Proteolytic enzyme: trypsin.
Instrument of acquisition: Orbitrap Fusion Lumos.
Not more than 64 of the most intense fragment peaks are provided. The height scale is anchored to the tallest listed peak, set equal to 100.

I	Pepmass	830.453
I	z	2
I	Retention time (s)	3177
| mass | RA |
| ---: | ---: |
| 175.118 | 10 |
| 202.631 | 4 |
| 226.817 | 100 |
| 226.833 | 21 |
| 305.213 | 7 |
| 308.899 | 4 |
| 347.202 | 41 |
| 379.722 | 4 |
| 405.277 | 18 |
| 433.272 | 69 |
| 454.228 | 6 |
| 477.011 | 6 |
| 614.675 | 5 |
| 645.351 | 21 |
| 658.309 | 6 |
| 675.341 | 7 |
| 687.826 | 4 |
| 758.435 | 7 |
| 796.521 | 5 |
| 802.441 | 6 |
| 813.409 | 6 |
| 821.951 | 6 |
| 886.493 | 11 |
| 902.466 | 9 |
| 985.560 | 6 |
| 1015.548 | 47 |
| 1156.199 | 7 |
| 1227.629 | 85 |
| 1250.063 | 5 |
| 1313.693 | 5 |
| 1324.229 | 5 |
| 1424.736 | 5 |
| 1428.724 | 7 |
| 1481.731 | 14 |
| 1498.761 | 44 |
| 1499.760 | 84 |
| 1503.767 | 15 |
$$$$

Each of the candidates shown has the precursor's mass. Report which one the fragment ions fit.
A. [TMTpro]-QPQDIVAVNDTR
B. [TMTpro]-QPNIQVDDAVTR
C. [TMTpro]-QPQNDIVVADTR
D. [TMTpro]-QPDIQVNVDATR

D fits best.

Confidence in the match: 99%
Marked peaks: 1227.629 -> y_11, 433.272 -> b_1, 1015.548 -> y_9, 347.202 -> y_3, 645.351 -> b_3, 405.277 -> a_1, 886.493 -> b_5, 175.118 -> y_1, 902.466 -> y_8, 305.213 -> tag ion, 675.341 -> y_6, 758.435 -> b_4, 658.309 -> y_6-NH3, 454.228 -> internal-PDIQ, 985.560 -> b_6, 1313.693 -> b_9